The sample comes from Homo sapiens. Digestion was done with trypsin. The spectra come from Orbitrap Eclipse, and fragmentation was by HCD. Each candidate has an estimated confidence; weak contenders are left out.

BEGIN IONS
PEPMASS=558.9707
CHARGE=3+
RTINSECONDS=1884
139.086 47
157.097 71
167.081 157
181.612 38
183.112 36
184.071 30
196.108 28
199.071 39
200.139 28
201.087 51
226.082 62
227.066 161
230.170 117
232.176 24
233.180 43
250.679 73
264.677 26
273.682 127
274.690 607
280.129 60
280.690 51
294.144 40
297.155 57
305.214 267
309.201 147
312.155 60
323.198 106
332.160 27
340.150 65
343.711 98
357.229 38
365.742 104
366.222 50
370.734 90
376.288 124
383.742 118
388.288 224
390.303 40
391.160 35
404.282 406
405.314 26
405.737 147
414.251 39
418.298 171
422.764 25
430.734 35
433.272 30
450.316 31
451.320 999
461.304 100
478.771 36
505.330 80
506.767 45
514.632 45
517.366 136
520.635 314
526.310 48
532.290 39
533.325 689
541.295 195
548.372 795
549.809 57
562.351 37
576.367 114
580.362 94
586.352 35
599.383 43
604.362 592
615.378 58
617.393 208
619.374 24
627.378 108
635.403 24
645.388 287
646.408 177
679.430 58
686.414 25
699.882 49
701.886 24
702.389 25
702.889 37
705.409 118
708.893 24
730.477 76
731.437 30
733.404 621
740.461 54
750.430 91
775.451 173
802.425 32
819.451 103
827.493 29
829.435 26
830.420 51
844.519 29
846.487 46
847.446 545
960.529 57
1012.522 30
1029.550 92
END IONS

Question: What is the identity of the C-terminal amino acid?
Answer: The residue is lysine (K).

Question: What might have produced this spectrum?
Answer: [+304.2071]-VEAENIS[+79.9663]PK[+304.2071]
ID confidence: very high, 99%

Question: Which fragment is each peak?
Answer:
201.087,internal EA
274.690,y2++
305.214,intact tag
309.201,y3-H3PO4++
365.742,y4-H3PO4++
376.288,a1
404.282,b1
422.764,y5-H3PO4++
451.320,y1
505.330,a2
526.310,prec-H3PO4+++
533.325,b2
548.372,y2
576.367,a3
586.352,b3-H2O
604.362,b3
617.393,y3-H3PO4
705.409,a4
730.477,y4-H3PO4
733.404,b4
819.451,a5
829.435,b5-H2O
830.420,b5-NH3
844.519,y5-H3PO4
847.446,b5
960.529,b6
1029.550,b7-H3PO4

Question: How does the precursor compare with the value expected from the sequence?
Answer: +1.0 ppm, based on a calculated m/z of 558.9702.

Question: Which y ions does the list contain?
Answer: y1 and y2.